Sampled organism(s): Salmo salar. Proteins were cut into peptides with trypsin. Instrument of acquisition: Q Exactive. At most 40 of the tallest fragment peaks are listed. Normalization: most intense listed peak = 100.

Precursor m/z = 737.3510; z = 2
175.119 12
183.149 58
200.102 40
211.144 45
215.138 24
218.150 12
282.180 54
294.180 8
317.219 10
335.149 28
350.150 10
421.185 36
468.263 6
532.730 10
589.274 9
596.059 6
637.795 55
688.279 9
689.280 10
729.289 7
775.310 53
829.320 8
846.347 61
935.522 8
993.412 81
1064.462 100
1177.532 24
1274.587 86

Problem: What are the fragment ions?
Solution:
175.119: y1+
335.149: y2+
688.279: y5+
775.310: y6+
846.347: y7+
993.412: y8+
1064.462: y9+
532.730: y9++
1177.532: y10+
589.274: y10++
1274.587: y11+
637.795: y11++
200.102: b2+
829.320: y7-NH3+
183.149: internal-PL-CO
211.144: internal-PL
282.180: internal-PLA

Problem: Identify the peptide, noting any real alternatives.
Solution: AQPLAFASSHEC(cam)R [99%]

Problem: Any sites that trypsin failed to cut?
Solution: Missed sites: 0.

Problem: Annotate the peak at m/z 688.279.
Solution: The identity of the m/z 688.279 peak is y5+: the last 5 residues (SHECR), charge 1+.

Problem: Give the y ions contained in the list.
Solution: y1, y2, y5, y6, y7, y8, y9, y10 and y11.

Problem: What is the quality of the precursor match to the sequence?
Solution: Using the theoretical m/z of 737.3488, one obtains an error of +3.0 ppm.